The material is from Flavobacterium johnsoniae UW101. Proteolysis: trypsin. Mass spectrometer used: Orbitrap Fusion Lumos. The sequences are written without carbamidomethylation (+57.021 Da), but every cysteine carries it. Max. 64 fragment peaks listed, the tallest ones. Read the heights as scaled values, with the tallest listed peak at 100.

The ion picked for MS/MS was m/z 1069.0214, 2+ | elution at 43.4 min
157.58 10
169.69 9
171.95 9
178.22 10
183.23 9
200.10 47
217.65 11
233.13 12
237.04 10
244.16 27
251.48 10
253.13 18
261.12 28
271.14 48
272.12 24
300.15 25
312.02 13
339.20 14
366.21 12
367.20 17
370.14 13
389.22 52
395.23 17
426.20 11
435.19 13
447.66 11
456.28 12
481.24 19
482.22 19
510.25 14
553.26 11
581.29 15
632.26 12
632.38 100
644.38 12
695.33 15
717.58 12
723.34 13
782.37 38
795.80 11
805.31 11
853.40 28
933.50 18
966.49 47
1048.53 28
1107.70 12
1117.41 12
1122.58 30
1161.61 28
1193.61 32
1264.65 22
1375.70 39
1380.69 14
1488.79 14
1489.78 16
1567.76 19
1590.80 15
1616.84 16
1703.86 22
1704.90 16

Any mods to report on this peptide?
None.

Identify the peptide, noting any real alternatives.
{"QAAIDATSDAAGVLASNADTFK": "very strong"}

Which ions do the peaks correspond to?
271.14: b3, 966.49: y9, 200.10: b2, 782.37: y7, 1193.61: y12, 1122.58: y11, 1048.53: y10-NH3, 853.40: y8, 300.15: int(AID), 1264.65: y13, 482.22: b5-NH3, 481.24: b5-H2O, 1567.76: y16, 253.13: b3-H2O, 367.20: b4-NH3, 395.23: y3, 581.29: y5, 695.33: y6, 510.25: y4, 366.21: b4-H2O, 553.26: b6-NH3
Apparently also in the isolation window: GDVYSGAIDVIDVSDPYKPK, charge 2, m/z 1069.53; its peaks: 244.16: y2, 272.12: b3, 435.19: b4, 632.38: y5, 933.50: y8, 1161.61: y10, 1375.70: y12, 1488.79: y13, 1616.84: y15